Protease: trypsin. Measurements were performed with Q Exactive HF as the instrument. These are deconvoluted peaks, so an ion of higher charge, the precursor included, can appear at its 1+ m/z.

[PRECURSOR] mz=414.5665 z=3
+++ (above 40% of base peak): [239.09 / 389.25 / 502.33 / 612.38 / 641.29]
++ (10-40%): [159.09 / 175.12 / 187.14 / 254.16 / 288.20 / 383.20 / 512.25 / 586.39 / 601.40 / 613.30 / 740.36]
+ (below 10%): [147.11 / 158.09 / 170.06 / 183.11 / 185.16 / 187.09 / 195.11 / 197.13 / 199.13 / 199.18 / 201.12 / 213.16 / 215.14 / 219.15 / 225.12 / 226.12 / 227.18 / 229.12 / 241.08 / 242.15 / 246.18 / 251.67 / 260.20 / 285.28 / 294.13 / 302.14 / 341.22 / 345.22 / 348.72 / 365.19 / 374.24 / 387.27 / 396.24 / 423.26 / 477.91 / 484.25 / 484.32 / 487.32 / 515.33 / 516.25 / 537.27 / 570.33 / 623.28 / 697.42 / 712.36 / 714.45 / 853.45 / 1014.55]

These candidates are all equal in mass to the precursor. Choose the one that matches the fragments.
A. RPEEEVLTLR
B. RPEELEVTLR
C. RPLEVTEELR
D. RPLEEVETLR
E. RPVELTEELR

A fits best. The b and y ions that match come to 12 for A, 7 for B, 3 for C, 5 for D and 3 for E.

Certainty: very strong
Peaks accounted for: 175.12 (y1), 288.20 (y2), 389.25 (y3), 502.33 (y4), 251.67 (y4(2+)), 601.40 (y5), 254.16 (b2), 383.20 (b3), 512.25 (b4), 641.29 (b5), 740.36 (b6), 853.45 (b7), 158.09 (y1-17), 484.32 (y4-18), 365.19 (b3-18), 623.28 (b5-18), 484.25 (a4), 613.30 (a5), 712.36 (a6), 185.16 (internal VL-28), 187.14 (internal LT-28), 197.13 (internal LT-18), 201.12 (internal EV-28), 213.16 (internal VL), 215.14 (internal LT), 229.12 (internal EV)